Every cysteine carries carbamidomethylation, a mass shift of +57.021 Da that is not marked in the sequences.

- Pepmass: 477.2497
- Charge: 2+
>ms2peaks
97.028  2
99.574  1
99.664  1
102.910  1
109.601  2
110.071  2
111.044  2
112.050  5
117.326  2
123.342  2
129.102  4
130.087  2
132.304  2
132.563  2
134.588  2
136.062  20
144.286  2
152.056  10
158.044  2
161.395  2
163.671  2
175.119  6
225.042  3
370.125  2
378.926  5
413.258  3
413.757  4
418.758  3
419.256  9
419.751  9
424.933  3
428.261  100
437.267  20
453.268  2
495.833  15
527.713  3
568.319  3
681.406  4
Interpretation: unidentified
Precursor neutral mass: 952.485 Da

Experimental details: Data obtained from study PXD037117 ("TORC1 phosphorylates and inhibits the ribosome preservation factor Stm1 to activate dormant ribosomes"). Organisms in this study: Saccharomyces cerevisiae and Homo sapiens. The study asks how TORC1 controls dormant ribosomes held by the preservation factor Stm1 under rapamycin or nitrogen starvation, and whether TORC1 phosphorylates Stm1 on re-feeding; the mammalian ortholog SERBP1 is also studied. The sample: extract: phosphopeptides (Fe(III)-IMAC enrichment). Tandem mass spectra were obtained on Orbitrap Fusion Lumos.